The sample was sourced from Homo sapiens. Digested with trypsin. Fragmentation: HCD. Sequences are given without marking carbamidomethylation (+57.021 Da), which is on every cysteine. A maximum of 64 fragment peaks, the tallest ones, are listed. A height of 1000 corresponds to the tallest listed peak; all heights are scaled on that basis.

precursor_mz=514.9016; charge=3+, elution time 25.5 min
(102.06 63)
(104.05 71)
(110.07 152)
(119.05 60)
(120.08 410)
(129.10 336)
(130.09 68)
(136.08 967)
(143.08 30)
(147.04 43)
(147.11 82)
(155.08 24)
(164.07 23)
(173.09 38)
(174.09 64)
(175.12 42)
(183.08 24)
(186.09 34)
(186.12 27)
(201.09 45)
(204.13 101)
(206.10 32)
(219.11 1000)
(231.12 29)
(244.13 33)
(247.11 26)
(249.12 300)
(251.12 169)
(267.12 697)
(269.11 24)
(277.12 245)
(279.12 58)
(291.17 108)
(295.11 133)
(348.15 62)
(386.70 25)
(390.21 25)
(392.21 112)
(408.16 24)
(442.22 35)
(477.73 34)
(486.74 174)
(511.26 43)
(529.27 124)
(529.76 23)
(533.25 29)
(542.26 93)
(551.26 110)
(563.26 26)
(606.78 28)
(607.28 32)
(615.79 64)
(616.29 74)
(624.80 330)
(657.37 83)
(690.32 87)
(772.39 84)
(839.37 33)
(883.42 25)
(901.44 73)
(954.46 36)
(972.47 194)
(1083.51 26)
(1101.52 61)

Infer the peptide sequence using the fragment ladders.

Precursor neutral mass is 1541.683 Da (m/z 514.9016, charge state 3+).

The y ladder begins at 19.018 (water plus a proton) and is read from the C-terminus:
y1 147.11: +128.09 = K
y2 204.13: +57.02 = G
y3 291.17: +87.04 = S
y4 392.21: +101.04 = T
y5 529.27: +137.06 = H
y6 657.37: +128.10 = K
y7 772.39: +115.02 = D
y8 901.44: +129.05 = E
y9 972.47: +71.03 = A
y10 1101.52: +129.05 = E
From the last y ion to the whole peptide (MH+): 441.17 = a gap of unknown composition

Combined: <441.17>EAEDKHTSGK. These steps give only the mass of each gap.

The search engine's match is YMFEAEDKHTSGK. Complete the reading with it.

YMF accounts for the 441.17 gap (calc. 441.172).
The peptide's calculated mass is 1541.682 Da.

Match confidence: 0.99
Explained peaks: 102.06 imm(E), 104.05 imm(M), 110.07 imm(H), 120.08 imm(F), 129.10 y1-H2O, 130.09 y1-NH3, 136.08 imm(Y), 147.11 y1, 173.09 internal EA-CO, 183.08 internal EA-H2O, 186.12 y2-H2O, 201.09 internal EA, 204.13 y2, 244.13 internal DK, 249.12 internal FE-CO, 251.12 internal MF-CO, 267.12 a2, 277.12 internal FE, 279.12 internal MF, 291.17 y3, 295.11 b2, 348.15 internal FEA, 386.70 y7^2+, 392.21 y4, 408.16 internal MFE, 442.22 y8-H2O^2+, 477.73 y9-H2O^2+, 486.74 y9^2+, 511.26 y5-H2O, 529.27 y5, 542.26 y10-H2O^2+, 551.26 y10^2+, 615.79 y11-H2O^2+, 616.29 y11-H2O^2+ 13C, 624.80 y11^2+, 657.37 y6, 690.32 y12^2+, 772.39 y7, 883.42 y8-H2O, 901.44 y8, 954.46 y9-H2O, 972.47 y9, 1083.51 y10-H2O, 1101.52 y10